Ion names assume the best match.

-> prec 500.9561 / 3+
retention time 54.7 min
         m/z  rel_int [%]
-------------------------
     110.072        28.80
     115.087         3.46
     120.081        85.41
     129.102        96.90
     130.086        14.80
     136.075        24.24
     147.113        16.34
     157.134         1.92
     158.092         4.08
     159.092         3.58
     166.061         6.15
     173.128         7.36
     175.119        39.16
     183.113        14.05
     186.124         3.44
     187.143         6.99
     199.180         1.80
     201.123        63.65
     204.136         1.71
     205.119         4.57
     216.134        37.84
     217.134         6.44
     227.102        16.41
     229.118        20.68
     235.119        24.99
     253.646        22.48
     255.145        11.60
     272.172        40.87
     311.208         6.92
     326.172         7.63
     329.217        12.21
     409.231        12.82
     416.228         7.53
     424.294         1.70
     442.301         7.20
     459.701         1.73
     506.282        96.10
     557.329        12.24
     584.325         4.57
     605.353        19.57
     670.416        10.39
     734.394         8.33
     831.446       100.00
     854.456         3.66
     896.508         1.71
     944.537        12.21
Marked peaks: 175.119 is y1; 272.172 is y2; 409.231 is y3; 205.119 is y3²⁺; 506.282 is y4; 253.646 is y4²⁺; 605.353 is y5; 734.394 is y6; 831.446 is y7; 416.228 is y7²⁺; 944.537 is y8; 229.118 is b2; 557.329 is b5; 670.416 is b6; 896.508 is b8; 158.092 is y1-NH3; 255.145 is y2-NH3; 201.123 is a2; 216.134 is internal-SK; 227.102 is internal-PE; 235.119 is internal-PH; 311.208 is internal-ISK-H2O; 326.172 is internal-PEV; 329.217 is internal-ISK; 442.301 is internal-ISKL; 110.072 is imm(H)
Peptide call: LDISKLPEVPHPR
Certainty: very strong, 99%
Elemental formula: C68H113N19O19 | Error: +0.3 ppm | Bonds covered: 9 of 12 | Neutral mass: 1499.846 Da

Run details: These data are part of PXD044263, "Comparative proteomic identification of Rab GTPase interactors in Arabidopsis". Organism: Arabidopsis thaliana. Recorded for this sample: strain: Col-0; material: roots; treatment: naphthyl acetic acid; dose: 5 µM; time: 3 days after treatment (17 days growth); medium: 0.3x Murashige and Skoog, 1% sucrose, liquid; extract: anti-GFP co-immunoprecipitation of crosslinked microsomes. Proteins were digested with trypsin. Spectra were acquired on Q Exactive.